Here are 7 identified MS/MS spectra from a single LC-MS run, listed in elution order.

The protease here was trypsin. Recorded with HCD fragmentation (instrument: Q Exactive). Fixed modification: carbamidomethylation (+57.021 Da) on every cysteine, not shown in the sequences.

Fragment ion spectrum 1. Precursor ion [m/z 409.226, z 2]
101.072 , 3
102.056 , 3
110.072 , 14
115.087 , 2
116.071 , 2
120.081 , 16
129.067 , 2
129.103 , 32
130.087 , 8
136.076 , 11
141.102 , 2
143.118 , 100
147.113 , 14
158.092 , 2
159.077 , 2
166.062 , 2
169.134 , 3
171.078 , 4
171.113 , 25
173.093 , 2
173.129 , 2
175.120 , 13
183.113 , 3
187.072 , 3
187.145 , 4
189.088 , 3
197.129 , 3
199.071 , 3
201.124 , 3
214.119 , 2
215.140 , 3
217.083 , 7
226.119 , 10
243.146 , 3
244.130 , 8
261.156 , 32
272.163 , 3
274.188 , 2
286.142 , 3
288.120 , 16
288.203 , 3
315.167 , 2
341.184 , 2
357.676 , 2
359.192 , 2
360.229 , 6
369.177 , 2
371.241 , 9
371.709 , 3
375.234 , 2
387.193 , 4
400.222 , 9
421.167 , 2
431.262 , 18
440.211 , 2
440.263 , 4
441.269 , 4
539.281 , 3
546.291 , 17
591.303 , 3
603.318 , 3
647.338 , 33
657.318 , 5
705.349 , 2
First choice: GLTDAVNK
Match probability: 0.99
Order not shown by the fragments: G1-L2
Matched peaks: 143.12 a2 | 647.34 y6 | 261.16 y2 | 129.10 y1-H2O | 171.11 b2 | 431.26 y4 | 546.29 y5 | 288.12 int TDA | 147.11 y1 | 400.22 precursor-H2O++ | 244.13 y2-NH3 | 130.09 y1-NH3 | 217.08 int TD | 360.23 y3 | 387.19 b4 | 187.15 int LT-CO | 539.28 b6-H2O | 187.07 int DA | 197.13 int LT-H2O | 286.14 int DAV | 272.16 b3 | 215.14 int LT | 371.71 y7-H2O++ | 199.07 int TD-H2O | 243.15 y2-H2O | 189.09 int TD-CO | 359.19 a4 | 369.18 b4-H2O | 315.17 y6-H2O++ | 159.08 int DA-CO | 440.21 b5-H2O | 214.12 int VN

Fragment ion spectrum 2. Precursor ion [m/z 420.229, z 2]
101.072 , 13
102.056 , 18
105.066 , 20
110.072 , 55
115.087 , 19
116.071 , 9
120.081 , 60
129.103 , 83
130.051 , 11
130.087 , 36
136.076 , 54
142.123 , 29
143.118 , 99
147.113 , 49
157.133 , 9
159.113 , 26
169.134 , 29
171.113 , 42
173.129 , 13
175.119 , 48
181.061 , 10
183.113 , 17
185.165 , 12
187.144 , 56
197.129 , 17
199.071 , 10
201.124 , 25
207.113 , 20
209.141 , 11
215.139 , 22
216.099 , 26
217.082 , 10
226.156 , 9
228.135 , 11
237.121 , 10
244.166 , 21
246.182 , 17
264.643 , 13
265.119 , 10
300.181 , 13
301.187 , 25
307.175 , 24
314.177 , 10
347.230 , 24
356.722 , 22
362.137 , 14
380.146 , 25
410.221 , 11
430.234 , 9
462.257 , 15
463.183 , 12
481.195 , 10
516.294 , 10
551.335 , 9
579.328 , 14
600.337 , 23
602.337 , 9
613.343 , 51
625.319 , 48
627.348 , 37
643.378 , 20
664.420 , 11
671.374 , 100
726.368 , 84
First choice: ITYDTVK
Match probability: 0.99
Order not shown by the fragments: none
Matched peaks: 726.37 y6 | 129.10 y1-H2O | 187.14 a2 | 136.08 imm(Y) | 147.11 y1 | 625.32 y5 | 130.09 y1-NH3 | 380.15 int TYD | 347.23 y3 | 215.14 b2 | 246.18 y2 | 197.13 b2-H2O | 462.26 y4 | 362.14 int TYD-H2O | 481.20 int TYDT

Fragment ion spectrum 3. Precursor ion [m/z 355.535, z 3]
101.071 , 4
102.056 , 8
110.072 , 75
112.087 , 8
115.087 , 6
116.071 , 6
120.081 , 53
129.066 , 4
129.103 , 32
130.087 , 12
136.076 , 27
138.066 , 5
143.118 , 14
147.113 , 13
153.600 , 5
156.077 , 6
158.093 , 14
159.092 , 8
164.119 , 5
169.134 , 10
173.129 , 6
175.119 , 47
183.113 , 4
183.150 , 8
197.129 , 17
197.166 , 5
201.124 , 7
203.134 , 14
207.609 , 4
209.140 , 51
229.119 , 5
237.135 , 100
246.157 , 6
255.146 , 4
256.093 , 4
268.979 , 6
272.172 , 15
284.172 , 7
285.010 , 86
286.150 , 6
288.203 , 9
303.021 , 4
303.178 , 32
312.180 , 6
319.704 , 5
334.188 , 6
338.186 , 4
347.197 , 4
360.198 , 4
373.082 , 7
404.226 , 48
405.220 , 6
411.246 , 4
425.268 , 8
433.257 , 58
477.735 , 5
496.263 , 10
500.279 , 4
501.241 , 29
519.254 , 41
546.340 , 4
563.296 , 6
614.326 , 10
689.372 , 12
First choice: HVPVLDTGAR
Match probability: 0.99
Order not shown by the fragments: H1-V2
Matched peaks: 237.14 b2 | 110.07 imm(H) | 433.26 b4 | 209.14 a2 | 404.23 y4 | 175.12 y1 | 519.25 y5 | 303.18 y3 | 501.24 y5-H2O | 197.13 int VP | 158.09 y1-NH3 | 169.13 int VP-CO | 614.33 y6-H2O | 112.09 imm(R-NH3) | 201.12 int LD-CO | 246.16 y2 | 286.15 y3-NH3 | 334.19 b3 | 229.12 int LD | 101.07 int GA-CO | 129.07 int GA | 546.34 b5

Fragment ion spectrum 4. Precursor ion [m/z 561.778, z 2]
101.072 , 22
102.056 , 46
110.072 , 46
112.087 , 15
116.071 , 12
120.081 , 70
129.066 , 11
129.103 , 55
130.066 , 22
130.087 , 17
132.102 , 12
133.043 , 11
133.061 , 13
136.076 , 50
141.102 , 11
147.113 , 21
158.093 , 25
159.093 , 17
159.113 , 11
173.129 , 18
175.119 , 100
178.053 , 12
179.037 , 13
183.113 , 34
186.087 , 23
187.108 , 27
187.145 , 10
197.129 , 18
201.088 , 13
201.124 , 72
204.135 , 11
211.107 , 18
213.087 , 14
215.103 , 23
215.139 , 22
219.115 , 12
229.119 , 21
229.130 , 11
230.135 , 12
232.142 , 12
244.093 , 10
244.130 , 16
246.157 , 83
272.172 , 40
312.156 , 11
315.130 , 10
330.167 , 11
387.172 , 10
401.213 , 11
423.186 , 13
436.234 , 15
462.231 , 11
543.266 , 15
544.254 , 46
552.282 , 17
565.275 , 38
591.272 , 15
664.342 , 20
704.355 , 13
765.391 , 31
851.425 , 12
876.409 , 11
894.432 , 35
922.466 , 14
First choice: EVETVEFNR
Match probability: 0.99
Order not shown by the fragments: E1-V2, F7-N8
Matched peaks: 175.12 y1 | 201.12 a2 | 120.08 imm(F) | 102.06 a1 | 565.28 y4 | 894.43 y7 | 765.39 y6 | 158.09 y1-NH3 | 229.12 b2 | 664.34 y5 | 211.11 b2-H2O | 112.09 imm(R-NH3) | 436.23 y3 | 330.17 a3

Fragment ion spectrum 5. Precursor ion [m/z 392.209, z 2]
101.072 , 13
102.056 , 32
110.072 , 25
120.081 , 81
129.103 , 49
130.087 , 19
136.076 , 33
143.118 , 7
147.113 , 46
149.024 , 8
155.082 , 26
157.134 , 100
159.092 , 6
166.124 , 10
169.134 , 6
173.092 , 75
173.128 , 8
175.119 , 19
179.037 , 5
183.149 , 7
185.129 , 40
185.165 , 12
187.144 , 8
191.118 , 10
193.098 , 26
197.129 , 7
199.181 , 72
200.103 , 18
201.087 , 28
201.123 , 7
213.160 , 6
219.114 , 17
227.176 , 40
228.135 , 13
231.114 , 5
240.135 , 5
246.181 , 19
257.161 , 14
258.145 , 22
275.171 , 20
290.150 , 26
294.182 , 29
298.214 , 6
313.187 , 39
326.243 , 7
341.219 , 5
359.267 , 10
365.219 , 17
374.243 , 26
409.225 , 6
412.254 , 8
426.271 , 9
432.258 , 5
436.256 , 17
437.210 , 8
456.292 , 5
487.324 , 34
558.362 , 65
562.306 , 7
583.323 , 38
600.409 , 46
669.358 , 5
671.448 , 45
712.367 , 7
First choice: AEFAAFK
Match probability: 0.99
Order not shown by the fragments: none
Matched peaks: 120.08 imm(F) | 173.09 a2 | 129.10 y1-H2O | 147.11 y1 | 583.32 y5 | 102.06 imm(E) | 294.18 y2 | 201.09 b2 | 290.15 int FAA | 130.09 y1-NH3 | 365.22 y3 | 436.26 y4 | 712.37 y6

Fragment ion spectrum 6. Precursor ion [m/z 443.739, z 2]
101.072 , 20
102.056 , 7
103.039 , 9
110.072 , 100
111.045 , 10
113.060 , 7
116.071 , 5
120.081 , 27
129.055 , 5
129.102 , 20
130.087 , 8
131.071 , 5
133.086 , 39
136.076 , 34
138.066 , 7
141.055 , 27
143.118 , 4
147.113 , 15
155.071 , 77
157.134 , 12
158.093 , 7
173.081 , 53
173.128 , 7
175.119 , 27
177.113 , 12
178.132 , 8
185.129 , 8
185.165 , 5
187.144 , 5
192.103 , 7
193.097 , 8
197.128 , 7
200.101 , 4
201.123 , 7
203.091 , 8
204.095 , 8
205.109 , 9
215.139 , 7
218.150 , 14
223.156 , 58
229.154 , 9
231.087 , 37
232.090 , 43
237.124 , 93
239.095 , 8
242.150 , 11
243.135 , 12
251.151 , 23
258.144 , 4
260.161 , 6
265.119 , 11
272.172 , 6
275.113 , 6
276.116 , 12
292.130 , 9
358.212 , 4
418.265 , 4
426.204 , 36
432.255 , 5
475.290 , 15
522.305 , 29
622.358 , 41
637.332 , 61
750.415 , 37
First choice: TYFGSLAK
Match probability: 0.99
Order not shown by the fragments: T1-Y2, S5-L6
Matched peaks: 237.12 a2 | 622.36 y6 | 136.08 imm(Y) | 120.08 imm(F) | 129.10 y1-H2O | 475.29 y5 | 147.11 y1 | 218.15 y2 | 265.12 b2 | 292.13 int FGS | 130.09 y1-NH3 | 201.12 y2-NH3 | 258.14 int GSL | 418.27 y4

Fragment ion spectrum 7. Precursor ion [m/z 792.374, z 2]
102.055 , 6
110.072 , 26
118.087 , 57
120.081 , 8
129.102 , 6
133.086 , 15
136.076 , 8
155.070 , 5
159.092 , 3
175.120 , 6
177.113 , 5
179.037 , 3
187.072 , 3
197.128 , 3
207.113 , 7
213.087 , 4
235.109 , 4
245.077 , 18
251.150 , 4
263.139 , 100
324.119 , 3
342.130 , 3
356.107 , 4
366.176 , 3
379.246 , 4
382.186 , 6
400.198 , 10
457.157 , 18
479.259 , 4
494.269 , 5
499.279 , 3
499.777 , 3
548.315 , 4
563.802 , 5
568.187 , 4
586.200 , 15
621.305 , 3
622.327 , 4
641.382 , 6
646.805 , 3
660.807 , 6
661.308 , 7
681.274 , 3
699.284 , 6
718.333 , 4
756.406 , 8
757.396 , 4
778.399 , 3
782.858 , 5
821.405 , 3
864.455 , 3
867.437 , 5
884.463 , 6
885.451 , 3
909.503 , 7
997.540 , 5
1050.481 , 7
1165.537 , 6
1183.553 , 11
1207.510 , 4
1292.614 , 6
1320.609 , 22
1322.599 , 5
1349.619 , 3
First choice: AYGEINDFEEQLR
Match probability: 0.90
Order not shown by the fragments: A1-Y2, E4-I5, N6-D7, F8-L12
Matched peaks: 136.08 imm(Y) | 120.08 imm(F) | 207.11 a2 | 1050.48 y8 | 102.06 imm(E) | 175.12 y1 | 1292.61 y10 | 235.11 b2 | 646.81 y10++ | 1349.62 y11 | 821.41 y6